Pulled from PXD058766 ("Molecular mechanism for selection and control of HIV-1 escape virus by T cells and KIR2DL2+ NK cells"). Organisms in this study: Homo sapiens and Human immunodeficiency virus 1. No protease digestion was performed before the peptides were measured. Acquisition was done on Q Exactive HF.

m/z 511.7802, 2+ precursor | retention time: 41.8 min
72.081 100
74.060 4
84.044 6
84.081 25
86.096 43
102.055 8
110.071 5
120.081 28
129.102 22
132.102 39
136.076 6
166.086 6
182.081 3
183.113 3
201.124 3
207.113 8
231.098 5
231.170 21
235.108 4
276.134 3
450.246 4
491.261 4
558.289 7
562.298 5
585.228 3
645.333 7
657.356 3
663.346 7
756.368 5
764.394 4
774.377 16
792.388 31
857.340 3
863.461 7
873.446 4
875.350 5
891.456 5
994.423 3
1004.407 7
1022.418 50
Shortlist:
* FSKQATEVL [99%]
Share of listed intensity explained: 73%
Precursor neutral mass: 1021.546 Da
Assigned peaks: [(72.08, "imm. V"), (86.10, "imm. L/I"), (132.10, "y1"), (792.39, "b7"), (120.08, "imm. F"), (84.08, "imm. K-NH3"), (231.17, "y2"), (774.38, "b7-H2O"), (102.06, "imm. E"), (207.11, "a2"), (645.33, "b6-H2O"), (863.46, "a8"), (663.35, "b6"), (84.04, "imm. E-H2O"), (231.10, "internal-TE"), (891.46, "b8"), (562.30, "b5"), (235.11, "b2"), (491.26, "b4"), (873.45, "b8-H2O"), (764.39, "a7"), (74.06, "imm. T")]